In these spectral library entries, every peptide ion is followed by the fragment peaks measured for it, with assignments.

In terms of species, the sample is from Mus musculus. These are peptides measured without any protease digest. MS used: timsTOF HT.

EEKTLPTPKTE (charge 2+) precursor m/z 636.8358
226.158 8
249.106 18 y2
377.203 7 y3
387.188 8 b3
408.257 6
442.229 9
452.212 6
455.247 7
465.235 6
469.117 7
470.219 12 b4-H2O
470.233 5
474.256 38 y4
474.278 5
498.788 10 y9-H2O++
500.092 6
500.274 6
503.781 5 b9-H2O++
507.792 32 y9++
517.252 6
519.666 5
530.225 5
532.798 8
552.534 11
554.309 15 b10-H2O++
554.330 6
563.315 6 b10++
563.804 5 y10-NH3++
563.815 9
566.299 6
566.784 7
572.819 5
575.287 5
575.309 8 y5
580.774 7
583.299 6
583.309 10 b5-H2O
594.330 6
596.807 5
597.310 5
600.019 5
601.317 24 b5
602.018 7
606.812 5
607.781 5
615.274 11
615.767 7
627.767 5
627.831 100 p-H2O++
629.789 5
652.389 5
654.339 7 y6-H2O
664.057 6
672.357 49 y6
677.393 6
698.386 6 b6
698.580 6
774.482 5
782.413 5
797.423 6
799.415 6 b7
805.249 8
886.492 8 y8
1024.567 15 b9
Confidence in the match: confident

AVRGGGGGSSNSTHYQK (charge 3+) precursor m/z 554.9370
195.066 17
301.127 24
308.134 20
313.677 26
315.163 20
327.213 27 b3
341.179 27 b9-H2O++
373.688 20
375.682 22
379.698 22
382.694 18
383.189 16
384.239 21 b4
402.641 25
403.181 21
411.178 35
412.762 18
438.236 55 y3
439.247 22
441.714 22 b11-H2O++
462.721 18
463.560 20
474.714 31
485.226 35 b12-H2O++
489.202 22
498.281 30 b6
512.252 19
525.591 19
531.218 18
537.252 18
542.926 54
542.955 21
543.254 17
548.922 21
549.268 23 p-NH3+++
549.275 18
549.588 18
549.597 27
550.275 26
575.294 38 y4
575.315 28
578.257 22
590.284 32
603.262 17 y12-NH3++
612.322 100 b8
613.292 20 b14++
617.280 19
671.357 26 a9
676.350 33 y5
681.339 68 b9-H2O
699.350 41 b9
700.363 16
745.367 24 y6-H2O
745.395 17
746.347 27 y6-NH3
751.333 22
752.351 19
758.843 34 b16++
760.344 21
763.369 26 y6
764.400 23
768.367 53 b10-H2O
786.388 44 b10
877.416 39 y7
Confidence in the match: confident